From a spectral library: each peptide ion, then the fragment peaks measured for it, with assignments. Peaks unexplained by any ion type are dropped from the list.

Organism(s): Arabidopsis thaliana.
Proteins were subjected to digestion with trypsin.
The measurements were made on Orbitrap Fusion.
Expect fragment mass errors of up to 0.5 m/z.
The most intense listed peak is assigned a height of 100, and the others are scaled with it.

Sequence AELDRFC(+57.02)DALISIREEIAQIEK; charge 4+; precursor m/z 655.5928
173.16	20	a2
201.09	16	b2
276.12	3	y2
504.37	3	b8++
539.85	4	b9++
596.36	3	b10++
658.61	19	y11++
715.15	31	y12++
769.52	15	y19+++
771.60	11	y13++
807.39	100	y14++ or y20+++
850.38	9	y21+++
864.67	7	y15++
1078.44	7	b9
1079.49	3	b9 M+1
Confidence: 99%

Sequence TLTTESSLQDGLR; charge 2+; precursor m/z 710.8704
157.24	29	y1-H2O
175.18	49	y1
187.25	100	a2
215.22	63	b2
345.33	28	y3
588.45	35	y5
701.70	75	prec-H2O++
788.46	32	y7
875.57	64	y8
876.50	43	y8 M+1
1004.56	48	y9
1005.52	24	y9 M+1
1105.65	47	y10
1106.62	29	y10 M+1
1206.68	68	y11
1207.65	50	y11 M+1
Confidence: 99%